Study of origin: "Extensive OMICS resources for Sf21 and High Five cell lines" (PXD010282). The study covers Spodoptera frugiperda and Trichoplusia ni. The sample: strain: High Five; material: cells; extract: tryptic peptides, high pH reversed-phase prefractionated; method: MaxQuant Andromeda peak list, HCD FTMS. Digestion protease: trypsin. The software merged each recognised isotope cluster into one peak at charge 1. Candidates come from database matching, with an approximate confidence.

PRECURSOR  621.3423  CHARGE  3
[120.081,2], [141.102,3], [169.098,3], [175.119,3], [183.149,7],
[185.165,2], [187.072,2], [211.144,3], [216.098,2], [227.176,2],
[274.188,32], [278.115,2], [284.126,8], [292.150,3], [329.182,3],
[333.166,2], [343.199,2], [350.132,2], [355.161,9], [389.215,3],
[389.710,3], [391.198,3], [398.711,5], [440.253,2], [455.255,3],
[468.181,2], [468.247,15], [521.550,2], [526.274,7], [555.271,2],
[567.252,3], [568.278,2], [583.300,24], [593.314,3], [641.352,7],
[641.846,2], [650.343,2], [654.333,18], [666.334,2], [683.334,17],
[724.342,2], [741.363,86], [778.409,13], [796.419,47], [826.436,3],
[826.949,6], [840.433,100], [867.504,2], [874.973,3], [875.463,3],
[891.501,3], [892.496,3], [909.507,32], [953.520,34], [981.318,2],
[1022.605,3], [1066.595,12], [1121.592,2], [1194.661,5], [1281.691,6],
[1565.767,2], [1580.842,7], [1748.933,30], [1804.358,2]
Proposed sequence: IPADALSQLIVSAGHDVR
Certainty: very high
Alternative assignments: n/a
Modified residues: none | Elemental formula: C81H136N24O26 | Calculated mass: 1861.0058 Da | Cleavages seen: 16 of 17 | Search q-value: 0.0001 | Protein: Replication factor C subunit 1 (LOC113492940, A0A7E5VDX1) | Residues: 727-744 | Observed mass: 1861.005 Da
What each peak is: 141.102 internal PA-CO, 169.098 internal PA, 175.119 y1, 183.149 a2, 187.072 internal AD, 211.144 b2, 216.098 internal SQ, 227.176 internal LI, 274.188 y2, 284.126 internal PAD, 292.150 y5(2+), 329.182 internal LSQ, 355.161 internal PADA, 389.215 y3, 440.253 a5, 468.247 b5, 526.274 y4, 583.300 y5, 641.352 y12(2+), 654.333 y6, 724.342 y7-NH3, 741.363 y7, 778.409 b8-H2O, 796.419 b8, 826.436 y16(2+), 840.433 y8, 874.973 y17(2+), 891.501 b9-H2O, 909.507 b9, 953.520 y9, 1066.595 y10, 1194.661 y11, 1281.691 y12, 1580.842 y15, 1748.933 y17